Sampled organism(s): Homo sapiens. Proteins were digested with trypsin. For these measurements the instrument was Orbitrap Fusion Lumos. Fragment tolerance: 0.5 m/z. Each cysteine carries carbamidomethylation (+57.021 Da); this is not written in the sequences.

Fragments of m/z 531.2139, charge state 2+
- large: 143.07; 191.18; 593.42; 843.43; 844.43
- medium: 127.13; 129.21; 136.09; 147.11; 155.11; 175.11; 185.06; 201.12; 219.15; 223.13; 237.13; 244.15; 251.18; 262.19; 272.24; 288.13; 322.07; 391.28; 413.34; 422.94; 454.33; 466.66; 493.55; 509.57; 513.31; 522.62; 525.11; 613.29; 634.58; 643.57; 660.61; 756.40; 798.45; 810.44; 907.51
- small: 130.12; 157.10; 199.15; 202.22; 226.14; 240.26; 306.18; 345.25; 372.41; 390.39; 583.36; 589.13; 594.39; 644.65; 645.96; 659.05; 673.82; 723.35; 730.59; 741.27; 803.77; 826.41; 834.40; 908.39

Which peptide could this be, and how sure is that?
SMSYSDESR
Est. probability: 0.99

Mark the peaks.
843.43 y7, 191.18 a2, 593.42 y5, 844.43 y7 M+1, 756.40 y6, 219.15 b2, 175.11 y1, 136.09 Y immonium, 391.28 y3, 201.12 b2-H2O, 262.19 y2, 288.13 b3-H2O, 594.39 y5 M+1, 157.10 y1-H2O, 306.18 b3, 826.41 y7-NH3

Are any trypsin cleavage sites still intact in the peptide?
It has none.